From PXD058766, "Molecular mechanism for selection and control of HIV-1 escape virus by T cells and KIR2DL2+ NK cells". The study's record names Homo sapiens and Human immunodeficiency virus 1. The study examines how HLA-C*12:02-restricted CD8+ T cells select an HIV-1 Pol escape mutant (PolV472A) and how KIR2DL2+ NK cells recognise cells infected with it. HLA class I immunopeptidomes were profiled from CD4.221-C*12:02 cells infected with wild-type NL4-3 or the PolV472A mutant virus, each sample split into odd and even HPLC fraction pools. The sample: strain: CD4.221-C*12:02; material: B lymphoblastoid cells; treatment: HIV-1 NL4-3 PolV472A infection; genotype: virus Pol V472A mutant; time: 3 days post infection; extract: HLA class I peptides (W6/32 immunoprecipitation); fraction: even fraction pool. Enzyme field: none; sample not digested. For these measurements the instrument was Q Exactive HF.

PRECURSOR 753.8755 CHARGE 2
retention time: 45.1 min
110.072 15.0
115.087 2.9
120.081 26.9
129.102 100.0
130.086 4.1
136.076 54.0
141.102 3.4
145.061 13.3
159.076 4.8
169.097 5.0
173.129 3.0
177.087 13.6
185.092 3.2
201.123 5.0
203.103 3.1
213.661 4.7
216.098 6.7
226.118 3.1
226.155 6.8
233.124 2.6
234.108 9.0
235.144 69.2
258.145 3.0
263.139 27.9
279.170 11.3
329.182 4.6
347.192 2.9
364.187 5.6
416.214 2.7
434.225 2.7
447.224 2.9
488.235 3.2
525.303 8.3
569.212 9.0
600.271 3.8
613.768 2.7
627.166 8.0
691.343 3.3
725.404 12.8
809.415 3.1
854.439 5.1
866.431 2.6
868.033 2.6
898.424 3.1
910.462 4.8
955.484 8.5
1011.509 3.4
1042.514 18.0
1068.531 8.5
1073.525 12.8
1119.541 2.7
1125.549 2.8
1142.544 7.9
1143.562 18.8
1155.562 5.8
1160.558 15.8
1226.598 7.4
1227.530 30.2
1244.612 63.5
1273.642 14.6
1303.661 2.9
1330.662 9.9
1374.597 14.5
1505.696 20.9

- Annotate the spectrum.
  136.076 -> Y immonium, 145.061 -> int GS, 159.076 -> y2-H2O, 173.129 -> int VT-CO, 177.087 -> y2, 185.092 -> int TT-H2O, 201.123 -> int VT, 203.103 -> int TT, 216.098 -> y3-H2O, 234.108 -> y3, 235.144 -> a2, 258.145 -> int SLG, 263.139 -> b2, 329.182 -> y4-H2O, 347.192 -> y4, 364.187 -> b3, 416.214 -> y5-H2O, 434.225 -> y5, 447.224 -> b4-H2O, 809.415 -> b7, 854.439 -> y8, 910.462 -> b8, 955.484 -> y9, 1042.514 -> y10, 1073.525 -> b9, 1125.549 -> y11-H2O, 1142.544 -> b10-H2O, 1143.562 -> y11, 1160.558 -> b10, 1226.598 -> y12-H2O, 1244.612 -> y12, 1273.642 -> b11, 1330.662 -> b12

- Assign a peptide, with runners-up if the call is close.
  YVTTSTRTYSLGSA
Match probability: 99%